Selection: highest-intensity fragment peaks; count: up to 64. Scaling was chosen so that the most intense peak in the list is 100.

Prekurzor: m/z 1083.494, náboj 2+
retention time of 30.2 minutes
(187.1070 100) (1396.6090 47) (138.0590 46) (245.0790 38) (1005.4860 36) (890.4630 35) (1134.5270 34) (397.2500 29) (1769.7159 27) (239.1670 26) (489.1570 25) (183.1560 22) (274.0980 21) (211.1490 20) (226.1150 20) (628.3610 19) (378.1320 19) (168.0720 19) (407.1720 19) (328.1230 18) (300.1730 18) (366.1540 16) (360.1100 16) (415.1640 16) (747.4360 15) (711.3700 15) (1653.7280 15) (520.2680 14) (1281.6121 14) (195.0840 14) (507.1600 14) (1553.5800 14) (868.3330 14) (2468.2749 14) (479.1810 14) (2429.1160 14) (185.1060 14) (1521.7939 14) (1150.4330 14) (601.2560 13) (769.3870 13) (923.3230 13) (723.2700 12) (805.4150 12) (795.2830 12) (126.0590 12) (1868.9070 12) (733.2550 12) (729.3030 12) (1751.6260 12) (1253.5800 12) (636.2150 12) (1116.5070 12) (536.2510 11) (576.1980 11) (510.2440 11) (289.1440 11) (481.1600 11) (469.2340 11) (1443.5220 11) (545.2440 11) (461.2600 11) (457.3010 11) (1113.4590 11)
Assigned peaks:
187.1070	y2 +PA
397.2500	y4 +PL
628.3610	b6
890.4630	b8 +FD
1005.4860	b9 +D
1134.5270	b10 +E
1281.6121	b11 +F
1396.6090	b12 +D
1769.7159	b15 +DEE
1116.5070	b10-H2O
Candidate peptides:
- KVLATDFDDEFDDEEPLPA, probability 90%
PTMs: none
Elemental formula: C96H140N20O37
Monoisotopic mass: 2164.9688 Da
Explained intensity: 30%
Protein match: Formin-binding protein 1 (FNBP1, Q96RU3)
Position in protein: 533-551
Measured neutral mass: 2164.973 Da

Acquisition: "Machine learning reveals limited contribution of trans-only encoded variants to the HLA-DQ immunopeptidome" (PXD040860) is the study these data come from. The sample material stems from Homo sapiens. Conditions of this sample: run type: fraction series; strain: IHW09084; material: HLA-homozygous B lymphoblastoid cells; medium: RPMI with 15% fetal bovine serum and sodium pyruvate; extract: HLA-DQ-bound peptides (SPVL3 antibody affinity eluate); fraction: RP-HPLC fraction 23. Sample preparation did not include digestion with a protease. The instrument was TripleTOF 5600.